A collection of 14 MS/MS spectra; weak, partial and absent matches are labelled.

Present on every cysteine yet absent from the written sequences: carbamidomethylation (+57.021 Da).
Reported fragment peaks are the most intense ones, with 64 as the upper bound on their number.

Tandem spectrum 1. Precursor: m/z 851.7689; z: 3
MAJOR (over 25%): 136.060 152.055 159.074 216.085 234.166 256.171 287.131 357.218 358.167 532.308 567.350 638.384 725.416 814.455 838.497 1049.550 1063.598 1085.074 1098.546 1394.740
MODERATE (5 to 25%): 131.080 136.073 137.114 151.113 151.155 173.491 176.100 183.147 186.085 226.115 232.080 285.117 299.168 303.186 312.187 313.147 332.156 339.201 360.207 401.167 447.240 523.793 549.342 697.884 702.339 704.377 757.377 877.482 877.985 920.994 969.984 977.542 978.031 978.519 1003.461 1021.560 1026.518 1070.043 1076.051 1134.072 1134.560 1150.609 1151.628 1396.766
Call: TGQAGSLSGS(ph)PK(+8)PFSPQLSAPITTK(+8) (95%)
Mods: phosphorylation on S10, a heavy SILAC label on K12 and a heavy SILAC label on K25
Monoisotopic mass: 2552.2858 Da
Source protein: MYND-type zinc finger-containing chromatin reader ZMYND8 (ZMYND8, Q9ULU4)
Neutral mass: 2552.285 Da
Peaks accounted for: {"a2": 131.080, "y1-H2O": 137.114, "b2": 159.074, "internal-GQ": 186.085, "internal-PQ": 226.115, "internal-PK(+8)": 234.166, "y2": 256.171, "b3": 287.131, "internal-PIT": 312.187, "internal-SPQ": 313.147, "internal-PFS": 332.156, "y3-H2O": 339.201, "y3": 357.218, "b4": 358.167, "internal-S(ph)PK(+8)": 401.167, "y10-NH3 2+": 523.793, "y10 2+": 532.308, "y5-H2O": 549.342, "y5": 567.350, "y6": 638.384, "y13 2+": 697.884, "b8": 702.339, "y7": 725.416, "y15 2+": 814.455, "y8": 838.497, "y17-H3PO4 2+": 877.482, "y17-H3PO4 2+ M+1": 877.985, "y18-H3PO4 2+": 920.994, "y18 2+": 969.984, "y19-H3PO4 2+": 977.542, "y19-H3PO4 2+ M+1": 978.031, "y19-H3PO4 2+ M+2": 978.519, "y19 2+": 1026.518, "y21-H3PO4 2+": 1049.550, "y10": 1063.598, "y20 2+": 1070.043, "y22-H3PO4 2+": 1085.074, "y21 2+": 1098.546, "y22 2+": 1134.072, "y22 2+ M+1": 1134.560, "y13": 1394.740}

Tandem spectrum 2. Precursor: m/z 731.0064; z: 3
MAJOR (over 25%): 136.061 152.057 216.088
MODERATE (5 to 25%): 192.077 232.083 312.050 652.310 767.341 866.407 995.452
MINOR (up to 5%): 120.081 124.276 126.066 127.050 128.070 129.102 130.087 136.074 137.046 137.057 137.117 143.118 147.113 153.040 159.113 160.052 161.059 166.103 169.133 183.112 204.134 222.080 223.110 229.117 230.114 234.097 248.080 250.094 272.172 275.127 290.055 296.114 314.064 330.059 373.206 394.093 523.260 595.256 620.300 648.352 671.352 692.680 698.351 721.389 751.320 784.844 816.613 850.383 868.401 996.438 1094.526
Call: unidentified
Neutral mass: 2189.997 Da

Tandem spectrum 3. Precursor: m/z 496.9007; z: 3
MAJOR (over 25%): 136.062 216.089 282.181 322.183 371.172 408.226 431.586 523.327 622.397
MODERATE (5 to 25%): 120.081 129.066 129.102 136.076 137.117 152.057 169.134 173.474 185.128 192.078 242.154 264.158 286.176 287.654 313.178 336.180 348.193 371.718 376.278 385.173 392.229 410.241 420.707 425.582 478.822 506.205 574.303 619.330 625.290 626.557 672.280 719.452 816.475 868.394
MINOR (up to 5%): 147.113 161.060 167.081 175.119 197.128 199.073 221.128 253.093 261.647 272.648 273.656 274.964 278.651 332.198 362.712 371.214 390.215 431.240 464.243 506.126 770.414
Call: AR(+10)ST(ph)PS(ph)PVLQPR(+10) (55%) or AR(+10)S(ph)TPS(ph)PVLQPR(+10) (45%)
Same sequence; the site is what is uncertain.
Source protein: Histone-lysine N-methyltransferase, H3 lysine-79 specific (DOT1L, Q8TEK3)
Neutral mass: 1487.680 Da
Peaks accounted for, taking the likeliest candidate: {"y1": 185.128, "b2-NH3": 221.128, "y2": 282.181, "b7-H3PO4 2+": 385.173, "y3-H2O": 392.229, "b4-H3PO4": 408.226, "y3": 410.241, "precursor-H3PO4 3+": 464.243, "b4": 506.205, "y4": 523.327, "y5": 622.397, "b6-H3PO4": 672.280, "y6": 719.452, "b8-H3PO4": 868.394}

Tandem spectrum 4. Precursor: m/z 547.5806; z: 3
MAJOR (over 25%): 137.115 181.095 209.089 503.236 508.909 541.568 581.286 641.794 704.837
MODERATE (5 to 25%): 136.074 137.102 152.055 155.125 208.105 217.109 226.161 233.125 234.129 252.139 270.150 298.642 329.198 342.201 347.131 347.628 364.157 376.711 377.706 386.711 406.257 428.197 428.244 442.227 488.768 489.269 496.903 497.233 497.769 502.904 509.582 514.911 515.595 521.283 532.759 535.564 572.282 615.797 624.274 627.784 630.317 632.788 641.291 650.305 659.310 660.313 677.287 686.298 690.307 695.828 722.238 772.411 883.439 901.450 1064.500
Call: QPSS(ph)PYEDK(+8)DK(+8)DK(+8) (95%)
Mods: phosphorylation on S4, a heavy SILAC label on K9, a heavy SILAC label on K11 and a heavy SILAC label on K13
Monoisotopic mass: 1639.7193 Da
Source protein: Serine/arginine repetitive matrix protein 2 (SRRM2, Q9UQ35)
Neutral mass: 1639.720 Da
Peaks accounted for: {"imm. Y": 136.074, "y1-H2O": 137.115, "y1": 155.125, "b2-H2O": 208.105, "b2-NH3": 209.089, "y2-H2O": 252.139, "y2": 270.150, "y5 2+": 329.198, "y6-H2O 2+": 377.706, "y6 2+": 386.711, "y3": 406.257, "y7-H2O 2+": 442.227, "precursor-H3PO4 3+": 514.911, "y4": 521.283, "y8 2+": 532.759, "precursor-H2O 3+": 541.568, "y9-H2O 2+": 572.282, "y9 2+": 581.286, "y10-H3PO4 2+": 615.797, "internal-PYEDK(+8)": 641.291, "y11-H3PO4 2+": 659.310, "b11-H2O 2+": 677.287, "b6-H2O": 722.238, "y6": 772.411, "y7-H2O": 883.439, "y7": 901.450, "y8": 1064.500}

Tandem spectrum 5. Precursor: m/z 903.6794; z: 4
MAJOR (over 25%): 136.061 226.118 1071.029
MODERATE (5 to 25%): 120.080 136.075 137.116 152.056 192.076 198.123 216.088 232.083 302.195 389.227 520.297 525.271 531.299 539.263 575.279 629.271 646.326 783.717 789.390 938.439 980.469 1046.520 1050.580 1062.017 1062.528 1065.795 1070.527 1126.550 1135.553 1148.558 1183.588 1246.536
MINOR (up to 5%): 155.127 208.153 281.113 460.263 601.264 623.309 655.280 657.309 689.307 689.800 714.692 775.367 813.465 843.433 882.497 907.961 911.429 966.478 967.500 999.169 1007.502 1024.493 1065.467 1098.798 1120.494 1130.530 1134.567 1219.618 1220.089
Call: AK(+8)TQT(ph)PPVS(ph)PAPQPTEER(+10)LPSSPVYEDAASFK(+8) (80%) or AK(+8)T(ph)QTPPVS(ph)PAPQPTEER(+10)LPSSPVYEDAASFK(+8) (15%)
Same sequence; the site is what is uncertain.
Source protein: Src substrate cortactin (CTTN, Q14247)
Neutral mass: 3610.688 Da
Peaks accounted for, taking the likeliest candidate: {"imm. F": 120.080, "imm. Y": 136.075, "y1-H2O": 137.116, "y1": 155.127, "internal-PQ-CO": 198.123, "b2": 208.153, "internal-PQ": 226.118, "y2": 302.195, "y3": 389.227, "y4": 460.263, "b5-H3PO4": 520.297, "y5": 531.299, "b10-H3PO4 2+": 539.263, "b12-H3PO4 2+": 623.309, "internal-PPVS(ph)PA": 629.271, "y6": 646.326, "y7": 775.367, "y21 3+": 789.390, "b8-H3PO4": 813.465, "y8": 938.439, "y26 3+": 966.478, "b9-H3PO4": 980.469, "y19-H2O 2+": 1062.017, "y19-NH3 2+": 1062.528, "y19 2+": 1071.029, "y20-NH3 2+": 1126.550, "y10": 1134.567, "b11-H3PO4": 1148.558, "y21 2+": 1183.588, "b11": 1246.536}

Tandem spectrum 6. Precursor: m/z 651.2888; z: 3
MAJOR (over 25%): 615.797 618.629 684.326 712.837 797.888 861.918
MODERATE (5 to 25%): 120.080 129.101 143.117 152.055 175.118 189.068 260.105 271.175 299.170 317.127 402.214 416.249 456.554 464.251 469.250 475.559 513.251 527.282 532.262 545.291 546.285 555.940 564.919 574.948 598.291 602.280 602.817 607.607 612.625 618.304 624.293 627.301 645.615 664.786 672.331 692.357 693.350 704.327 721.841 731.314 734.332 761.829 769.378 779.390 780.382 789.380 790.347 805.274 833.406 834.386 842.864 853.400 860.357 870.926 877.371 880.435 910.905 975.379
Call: MGAGLGHGMDRVGS(ph)EIER (99%)
Mods: phosphorylation on S14
Monoisotopic mass: 1950.8441 Da
Source protein: Heterogeneous nuclear ribonucleoprotein M (HNRNPM, P52272)
Neutral mass: 1950.845 Da
Peaks accounted for: {"y1": 175.118, "b2": 189.068, "b3": 260.105, "internal-GAGL": 299.170, "b4": 317.127, "y8-H3PO4 2+": 464.251, "y8 2+": 513.251, "y4": 546.285, "y15 3+": 564.919, "y17 3+": 607.607, "y11-H3PO4 2+": 615.797, "precursor-H3PO4 3+": 618.629, "b7": 624.293, "precursor-NH3 3+": 645.615, "y11 2+": 664.786, "y6-H3PO4": 672.331, "y12-H3PO4 2+": 684.326, "y13-H3PO4 2+": 712.837, "y13 2+": 761.829, "y14-H3PO4 2+": 769.378, "y15-H3PO4 2+": 797.888, "y16-H3PO4 2+": 833.406, "y17-H3PO4 2+": 861.918, "y17 2+": 910.905}

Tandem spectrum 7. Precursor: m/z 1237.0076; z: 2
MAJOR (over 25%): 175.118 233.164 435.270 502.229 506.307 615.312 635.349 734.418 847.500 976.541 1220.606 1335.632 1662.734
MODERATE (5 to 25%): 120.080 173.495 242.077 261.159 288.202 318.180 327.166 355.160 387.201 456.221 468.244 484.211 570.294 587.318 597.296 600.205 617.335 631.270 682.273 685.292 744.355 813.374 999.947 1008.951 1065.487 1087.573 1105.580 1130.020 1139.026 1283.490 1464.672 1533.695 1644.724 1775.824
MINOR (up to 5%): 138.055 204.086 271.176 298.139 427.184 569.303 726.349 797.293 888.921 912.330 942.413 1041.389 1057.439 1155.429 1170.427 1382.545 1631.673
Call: FLGS(ph)DLES(ph)EDDEELVEAFLR (99%)
Mods: phosphorylation on S4 and phosphorylation on S8
Monoisotopic mass: 2472.0023 Da
Source protein: Coiled-coil domain-containing protein 8 (CCDC8, Q9H0W5)
Neutral mass: 2472.001 Da
Peaks accounted for: {"imm. F": 120.080, "y1": 175.118, "a2": 233.164, "b2": 261.159, "y2-NH3": 271.176, "y2": 288.202, "b3": 318.180, "b4-H3PO4": 387.201, "y3": 435.270, "b5-H3PO4": 502.229, "y4": 506.307, "b5": 600.205, "b6-H3PO4": 615.312, "y5-H2O": 617.335, "y5": 635.349, "y6": 734.418, "b7-H3PO4": 744.355, "y7": 847.500, "y8": 976.541, "y9-H2O": 1087.573, "y9": 1105.580, "b10-H3PO4": 1155.429, "y10": 1220.606, "y11": 1335.632, "y12": 1464.672, "y13-H3PO4": 1533.695, "y13": 1631.673, "y14-H3PO4": 1662.734, "y15-H3PO4": 1775.824}

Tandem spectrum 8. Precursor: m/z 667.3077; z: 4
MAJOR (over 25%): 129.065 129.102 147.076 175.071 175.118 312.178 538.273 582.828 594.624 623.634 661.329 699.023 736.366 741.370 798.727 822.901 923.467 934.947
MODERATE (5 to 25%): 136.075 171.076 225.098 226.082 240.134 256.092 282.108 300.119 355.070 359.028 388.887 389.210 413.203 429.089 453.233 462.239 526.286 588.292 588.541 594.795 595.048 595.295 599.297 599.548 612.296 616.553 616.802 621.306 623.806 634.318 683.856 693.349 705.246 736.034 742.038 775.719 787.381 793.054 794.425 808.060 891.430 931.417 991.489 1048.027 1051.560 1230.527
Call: SSS(ph)TELLSHYDSDIKEQKPEHR (60%) or SSST(ph)ELLSHYDSDIKEQKPEHR (20%) or SS(ph)STELLSHYDSDIKEQKPEHR (5%) or S(ph)SSTELLSHYDSDIKEQKPEHR (5%)
Same sequence; the site is what is uncertain.
Source protein: Rho GTPase-activating protein 15 (ARHGAP15, Q53QZ3)
Neutral mass: 2665.202 Da
Peaks accounted for, taking the likeliest candidate: {"imm. Y": 136.075, "a2": 147.076, "b2": 175.071, "y1": 175.118, "internal-SH": 225.098, "y2": 312.178, "y9 3+": 388.887, "y7-H2O 2+": 453.233, "y7 2+": 462.239, "y8 2+": 526.286, "y4": 538.273, "y9 2+": 582.828, "y14 3+": 594.624, "y15 3+": 623.634, "y16 3+": 661.329, "y11 2+": 683.856, "y17 3+": 699.023, "y12 2+": 741.370, "y18 3+": 742.038, "y19 3+": 775.719, "b8-H3PO4": 787.381, "y6": 794.425, "y13 2+": 822.901, "y14 2+": 891.430, "y7": 923.467, "y15 2+": 934.947, "y16 2+": 991.489, "y17 2+": 1048.027, "y8": 1051.560}

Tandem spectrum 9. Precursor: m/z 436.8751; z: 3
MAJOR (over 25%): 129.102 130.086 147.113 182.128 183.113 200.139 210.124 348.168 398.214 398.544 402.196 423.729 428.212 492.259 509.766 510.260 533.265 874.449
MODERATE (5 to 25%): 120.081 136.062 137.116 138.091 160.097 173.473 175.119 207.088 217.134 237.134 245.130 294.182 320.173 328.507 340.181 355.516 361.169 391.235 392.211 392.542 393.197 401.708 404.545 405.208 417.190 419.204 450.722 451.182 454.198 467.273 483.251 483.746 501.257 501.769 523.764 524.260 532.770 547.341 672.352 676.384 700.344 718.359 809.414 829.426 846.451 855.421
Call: QVHS(ph)TERPFK (75%) or QVHST(ph)ERPFK (25%)
Same sequence; the site is what is uncertain.
Source protein: Myc-associated zinc finger protein (MAZ, P56270)
Neutral mass: 1307.603 Da
Peaks accounted for, taking the likeliest candidate: {"imm. F": 120.081, "y1-H2O": 129.102, "y1-NH3": 130.086, "y1": 147.113, "a2": 200.139, "b2-H2O": 210.124, "y2": 294.182, "b3-NH3": 348.168, "y8 3+": 361.169, "y3": 391.235, "y7-H3PO4 2+": 423.729, "b7-NH3 2+": 451.182, "y8-H3PO4 2+": 492.259, "b9-H3PO4 2+": 532.770, "y4": 547.341, "y5": 676.384, "y7-H3PO4": 846.451}

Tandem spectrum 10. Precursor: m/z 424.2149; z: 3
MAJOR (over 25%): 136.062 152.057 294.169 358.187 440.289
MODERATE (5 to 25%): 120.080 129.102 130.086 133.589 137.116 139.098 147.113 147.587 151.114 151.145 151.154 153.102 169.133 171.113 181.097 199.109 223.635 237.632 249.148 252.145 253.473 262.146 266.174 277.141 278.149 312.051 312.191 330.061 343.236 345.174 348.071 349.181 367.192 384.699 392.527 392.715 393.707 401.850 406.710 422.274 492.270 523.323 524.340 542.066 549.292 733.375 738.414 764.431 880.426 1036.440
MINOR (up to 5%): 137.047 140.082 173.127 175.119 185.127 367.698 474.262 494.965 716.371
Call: RHPTGTT(ph)PPVK (80%) or RHPTGT(ph)TPPVK (15%)
Same sequence; the site is what is uncertain.
Source protein: Paired amphipathic helix protein Sin3a (SIN3A, Q96ST3)
Neutral mass: 1269.623 Da
Peaks accounted for, taking the likeliest candidate: {"y1-H2O": 129.102, "y1-NH3": 130.086, "y1": 147.113, "b2 2+": 147.587, "b4-H2O 2+": 237.632, "a2": 266.174, "b2-NH3": 277.141, "b2": 294.169, "y3": 343.236, "b7-H3PO4 2+": 367.192, "b7-H3PO4 2+ M+1": 367.698, "y4-H2O": 422.274, "y4": 440.289, "b4-H2O": 474.262, "b4": 492.270, "y5-H3PO4": 523.323, "b5": 549.292, "b7-H3PO4": 733.375, "y8": 880.426}

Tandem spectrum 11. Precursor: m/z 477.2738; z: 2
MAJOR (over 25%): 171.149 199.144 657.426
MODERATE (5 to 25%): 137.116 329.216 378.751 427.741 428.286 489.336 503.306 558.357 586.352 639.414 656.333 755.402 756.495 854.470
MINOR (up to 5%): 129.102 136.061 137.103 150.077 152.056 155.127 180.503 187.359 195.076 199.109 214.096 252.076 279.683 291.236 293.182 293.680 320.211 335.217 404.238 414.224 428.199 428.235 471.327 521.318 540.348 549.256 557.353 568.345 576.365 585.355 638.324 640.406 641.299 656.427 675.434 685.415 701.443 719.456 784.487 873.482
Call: VVVS(ph)PTK(+8)K(+8) (99%)
Mods: phosphorylation on S4, a heavy SILAC label on K7 and a heavy SILAC label on K8
Monoisotopic mass: 952.5329 Da
Source protein: Nucleolin (NCL, P19338)
Neutral mass: 952.533 Da
Peaks accounted for: {"y1-H2O": 137.116, "y1": 155.127, "a2": 171.149, "internal-PT": 199.109, "b2": 199.144, "y5-H3PO4 2+": 279.683, "y2": 291.236, "y6-H3PO4 2+": 329.216, "internal-PTK(+8)": 335.217, "y7-H3PO4 2+": 378.751, "y7 2+": 427.741, "precursor-H3PO4 2+": 428.286, "y4-H2O": 471.327, "y4": 489.336, "y5-H3PO4": 558.357, "y5-H2O": 638.324, "y5": 656.333, "y6-H3PO4": 657.426, "b7-H3PO4": 701.443, "y6": 755.402, "y7-H3PO4": 756.495, "y7": 854.470}

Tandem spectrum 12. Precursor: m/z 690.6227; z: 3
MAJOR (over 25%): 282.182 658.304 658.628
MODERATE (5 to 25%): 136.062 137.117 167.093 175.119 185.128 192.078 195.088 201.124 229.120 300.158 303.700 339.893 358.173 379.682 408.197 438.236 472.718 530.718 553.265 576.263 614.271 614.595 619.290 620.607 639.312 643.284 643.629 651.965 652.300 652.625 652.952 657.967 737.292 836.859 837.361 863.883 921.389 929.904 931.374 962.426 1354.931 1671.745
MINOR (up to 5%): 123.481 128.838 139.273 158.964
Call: IDASK(+8)NEEDEGHSNSS(ph)PR(+10) (85%) or IDASK(+8)NEEDEGHSNS(ph)SPR(+10) (5%)
Same sequence; the site is what is uncertain.
Mods: a heavy SILAC label on K5, phosphorylation on S16 and a heavy SILAC label on R18
Monoisotopic mass: 2068.8454 Da
Source protein: Heterogeneous nuclear ribonucleoprotein D0 (HNRNPD, Q14103)
Neutral mass: 2068.846 Da
Peaks accounted for, taking the likeliest candidate: {"internal-GH-CO": 167.093, "y1": 185.128, "internal-GH": 195.088, "a2": 201.124, "b2": 229.120, "y2": 282.182, "b3": 300.158, "y4-H3PO4": 438.236, "y9 2+": 530.718, "y16 3+": 614.595, "y6-H3PO4": 639.312, "precursor-H3PO4 3+": 657.967, "precursor-H3PO4 3+ M+1": 658.304, "precursor-H3PO4 3+ M+2": 658.628, "y6": 737.292, "y16 2+": 921.389, "y17-H3PO4 2+": 929.904, "y8": 931.374}

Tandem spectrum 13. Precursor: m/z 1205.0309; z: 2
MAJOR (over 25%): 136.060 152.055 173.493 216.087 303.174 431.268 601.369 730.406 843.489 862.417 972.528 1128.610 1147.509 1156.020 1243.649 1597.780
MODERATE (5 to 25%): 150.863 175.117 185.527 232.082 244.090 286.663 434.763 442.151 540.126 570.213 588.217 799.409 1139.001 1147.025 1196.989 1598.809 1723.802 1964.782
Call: NENTEGS(ph)PQEDGVELEGLKQR (99%)
Mods: phosphorylation on S7
Monoisotopic mass: 2408.0493 Da
Source protein: DNA topoisomerase 2-alpha (TOP2A, P11388)
Neutral mass: 2408.047 Da
Peaks accounted for: {"y1": 175.117, "b2": 244.090, "y2": 303.174, "y3": 431.268, "b4-NH3": 442.151, "b5-H2O": 570.213, "b5": 588.217, "y5": 601.369, "y6": 730.406, "y14 2+": 799.409, "y7": 843.489, "y16-H3PO4 2+": 862.417, "y8": 972.528, "y10": 1128.610, "y20-H2O 2+": 1139.001, "precursor-H3PO4 2+": 1156.020, "y11": 1243.649, "y14": 1597.780, "y14 M+1": 1598.809, "y16-H3PO4": 1723.802}

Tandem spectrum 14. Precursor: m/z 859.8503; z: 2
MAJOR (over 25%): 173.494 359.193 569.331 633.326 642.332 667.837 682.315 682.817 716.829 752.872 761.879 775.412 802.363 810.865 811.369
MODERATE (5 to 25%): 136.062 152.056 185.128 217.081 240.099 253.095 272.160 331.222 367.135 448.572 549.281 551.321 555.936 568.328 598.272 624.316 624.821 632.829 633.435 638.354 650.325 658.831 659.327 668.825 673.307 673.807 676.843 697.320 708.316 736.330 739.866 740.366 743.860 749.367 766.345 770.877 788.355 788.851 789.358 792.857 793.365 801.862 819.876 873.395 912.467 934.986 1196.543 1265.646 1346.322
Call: STS(ph)PAGQHHS(ph)PISSR(+10) (45%) or S(ph)TSPAGQHHS(ph)PISSR(+10) (40%) or ST(ph)SPAGQHHS(ph)PISSR(+10) (10%)
Same sequence; the site is what is uncertain.
Source protein: Zinc finger CCCH domain-containing protein 13 (ZC3H13, Q5T200)
Neutral mass: 1717.686 Da
Peaks accounted for, taking the likeliest candidate: {"y1": 185.128, "y2": 272.160, "y3": 359.193, "y10-H3PO4 2+": 549.281, "y5-H2O": 551.321, "y5": 569.331, "y10 2+": 598.272, "y12-H3PO4 2+": 633.326, "y6-H3PO4": 638.354, "y12-H2O 2+": 673.307, "y12-NH3 2+": 673.807, "y12 2+": 682.315, "y12 2+ M+1": 682.817, "y13-H3PO4 2+": 716.829, "y6": 736.330, "y7-H3PO4": 775.412, "precursor-H3PO4 2+": 810.865, "precursor-H3PO4 2+ M+1": 811.369, "y7": 873.395, "y8-H3PO4": 912.467, "y12-H3PO4": 1265.646}

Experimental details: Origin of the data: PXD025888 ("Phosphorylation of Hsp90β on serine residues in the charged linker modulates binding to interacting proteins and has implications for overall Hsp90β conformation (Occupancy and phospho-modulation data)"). The sample analysed here came from Homo sapiens. The instrument in this experiment was Orbitrap Fusion.